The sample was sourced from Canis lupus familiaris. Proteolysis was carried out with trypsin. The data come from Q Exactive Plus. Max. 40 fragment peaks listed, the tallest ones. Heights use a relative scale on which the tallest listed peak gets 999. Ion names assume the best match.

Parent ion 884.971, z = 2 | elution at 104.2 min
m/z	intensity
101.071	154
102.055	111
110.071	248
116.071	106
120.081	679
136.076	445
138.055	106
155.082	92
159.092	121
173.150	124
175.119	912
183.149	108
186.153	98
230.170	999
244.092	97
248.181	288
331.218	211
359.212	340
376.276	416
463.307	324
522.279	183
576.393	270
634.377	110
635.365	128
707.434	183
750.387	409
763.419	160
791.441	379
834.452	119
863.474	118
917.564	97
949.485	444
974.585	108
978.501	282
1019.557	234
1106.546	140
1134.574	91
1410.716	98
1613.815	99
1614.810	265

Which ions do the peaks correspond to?
175.12 -> y1+ +R, 791.44 -> y6+, 1019.56 -> y8+ +ID, 1134.57 -> y9+ +D, 1410.72 -> y11+ +YL, 359.21 -> b1+ +[+229.1629]-E, 522.28 -> b2+ +Y, 635.37 -> b3+ +L, 750.39 -> b4+ +D, 863.47 -> b5+ +I, 978.50 -> b6+ +D, 1106.55 -> b7+ +Q, 331.22 -> a1+, 244.09 -> internal DQ, 101.07 -> imm(Q), 102.06 -> imm(E), 120.08 -> imm(F), 136.08 -> imm(Y), 230.17 -> intact tag

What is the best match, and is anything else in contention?
[+229.1629]-EYLDIDQLIFDR - confident, 99%

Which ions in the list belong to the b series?
b1, b2, b3, b4, b5, b6 and b7.

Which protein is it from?
Amine oxidase (A0A8C0RAG5), residues 226 to 237 (shared; other genes: 4).

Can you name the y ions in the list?
y1, y6, y8, y9 and y11.

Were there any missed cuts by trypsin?
Missed sites: 0.